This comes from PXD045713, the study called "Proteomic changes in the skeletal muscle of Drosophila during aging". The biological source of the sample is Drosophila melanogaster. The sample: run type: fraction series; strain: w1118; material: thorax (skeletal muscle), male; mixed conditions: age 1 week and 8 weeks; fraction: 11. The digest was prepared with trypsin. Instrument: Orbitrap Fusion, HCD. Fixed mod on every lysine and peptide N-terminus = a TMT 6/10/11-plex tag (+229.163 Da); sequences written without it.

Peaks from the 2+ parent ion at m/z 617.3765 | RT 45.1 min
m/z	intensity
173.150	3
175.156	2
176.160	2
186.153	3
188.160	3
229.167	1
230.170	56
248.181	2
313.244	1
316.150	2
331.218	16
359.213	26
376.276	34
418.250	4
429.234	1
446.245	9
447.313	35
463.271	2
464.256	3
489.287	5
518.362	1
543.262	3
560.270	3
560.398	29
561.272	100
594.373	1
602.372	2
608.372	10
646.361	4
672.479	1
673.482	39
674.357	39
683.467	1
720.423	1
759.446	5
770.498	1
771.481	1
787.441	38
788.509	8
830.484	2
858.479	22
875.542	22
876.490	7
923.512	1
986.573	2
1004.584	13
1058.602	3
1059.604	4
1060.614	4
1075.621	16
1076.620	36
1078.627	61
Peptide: ESDILAK
Conf.: 99%
Modified residues: only the fixed ones
Calculated mass: 1232.7382 Da
Error: +0.2 ppm
Intensity explained: 73%
Bonds covered: 6 of 6
Observed mass: 1232.738 Da
Residues whose order the peaks leave open: none
Peak assignments: 561.272 b3, 230.170 intact tag, 673.482 y4, 674.357 b4, 787.441 b5, 447.313 y2, 376.276 y1, 560.398 y3, 359.213 b1, 858.479 b6, 875.542 y6, 331.218 a1, 608.372 prec-H2O++, 446.245 b2, 788.509 y5, 759.446 a5, 646.361 a4, 418.250 a2, 543.262 b3-H2O, 316.150 internal-SDI, 830.484 a6, 429.234 internal-SDIL, 771.481 y5-NH3, 770.498 y5-H2O